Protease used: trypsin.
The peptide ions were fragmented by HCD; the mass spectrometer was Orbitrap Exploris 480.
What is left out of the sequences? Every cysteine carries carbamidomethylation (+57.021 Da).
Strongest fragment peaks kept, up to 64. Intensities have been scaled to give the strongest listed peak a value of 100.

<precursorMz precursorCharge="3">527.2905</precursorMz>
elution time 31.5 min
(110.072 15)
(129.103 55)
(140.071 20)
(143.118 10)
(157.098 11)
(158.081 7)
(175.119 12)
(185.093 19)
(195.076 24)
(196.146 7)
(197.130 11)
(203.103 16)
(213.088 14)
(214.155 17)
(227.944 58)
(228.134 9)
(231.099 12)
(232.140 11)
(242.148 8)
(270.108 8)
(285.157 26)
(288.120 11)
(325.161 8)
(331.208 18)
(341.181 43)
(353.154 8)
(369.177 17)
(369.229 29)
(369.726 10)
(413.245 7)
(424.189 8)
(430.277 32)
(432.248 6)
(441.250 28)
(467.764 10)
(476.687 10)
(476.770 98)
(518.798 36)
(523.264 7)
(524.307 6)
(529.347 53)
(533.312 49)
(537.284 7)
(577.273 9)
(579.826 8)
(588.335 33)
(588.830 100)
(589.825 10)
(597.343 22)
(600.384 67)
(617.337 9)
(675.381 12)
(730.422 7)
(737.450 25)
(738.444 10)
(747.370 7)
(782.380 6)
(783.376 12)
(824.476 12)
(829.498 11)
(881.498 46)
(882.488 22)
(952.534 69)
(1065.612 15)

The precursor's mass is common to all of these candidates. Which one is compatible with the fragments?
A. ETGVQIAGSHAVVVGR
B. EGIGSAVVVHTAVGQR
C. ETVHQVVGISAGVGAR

It is A, ETGVQIAGSHAVVVGR.

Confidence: very strong
Annotation:
m/z 110.07: immonium H
m/z 129.10: int(GV-CO)
m/z 157.10: int(GV)
m/z 175.12: y(1)
m/z 203.10: a(2)
m/z 213.09: b(2)-H2O
m/z 214.16: int(QI-CO)
m/z 228.13: int(VQ)
m/z 231.10: b(2)
m/z 232.14: y(2)
m/z 242.15: int(QI)
m/z 270.11: b(3)-H2O
m/z 285.16: int(GVQ)
m/z 288.12: b(3)
m/z 331.21: y(3)
m/z 353.15: int(AGSH)
m/z 369.18: b(4)-H2O
m/z 369.23: y(7)++
m/z 430.28: y(4)
m/z 432.25: y(9)-H2O++
m/z 441.25: y(9)++
m/z 467.76: y(10)-H2O++
m/z 476.77: y(10)++
m/z 524.31: y(11)-H2O++
m/z 529.35: y(5)
m/z 533.31: y(11)++
m/z 588.34: y(12)-H2O++
m/z 588.83: y(12)-NH3++
m/z 597.34: y(12)++
m/z 600.38: y(6)
m/z 675.38: y(14)++
m/z 737.45: y(7)
m/z 824.48: y(8)
m/z 881.50: y(9)
m/z 952.53: y(10)
m/z 1065.61: y(11)